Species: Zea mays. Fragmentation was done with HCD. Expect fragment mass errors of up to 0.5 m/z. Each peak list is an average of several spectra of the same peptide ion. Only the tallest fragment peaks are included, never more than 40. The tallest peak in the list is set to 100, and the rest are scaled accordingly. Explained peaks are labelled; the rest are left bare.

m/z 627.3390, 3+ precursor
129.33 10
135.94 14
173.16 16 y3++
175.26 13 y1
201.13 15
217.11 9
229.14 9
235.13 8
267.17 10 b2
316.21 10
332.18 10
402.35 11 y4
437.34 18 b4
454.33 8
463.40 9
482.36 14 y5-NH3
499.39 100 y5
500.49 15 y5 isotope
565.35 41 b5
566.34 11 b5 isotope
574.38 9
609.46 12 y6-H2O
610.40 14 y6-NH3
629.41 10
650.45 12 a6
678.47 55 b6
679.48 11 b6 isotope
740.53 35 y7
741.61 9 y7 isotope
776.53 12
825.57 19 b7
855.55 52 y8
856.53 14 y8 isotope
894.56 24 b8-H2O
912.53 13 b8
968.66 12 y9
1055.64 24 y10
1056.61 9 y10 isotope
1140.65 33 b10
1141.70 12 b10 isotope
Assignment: HEGLQIFSIDIQPGGLR - 99%
Modified residues: none | Molecular formula: C84H134N24O25 | Calculated mass: 1878.9952 Da | Intensity explained: 82% | Cleavages seen: 12 of 16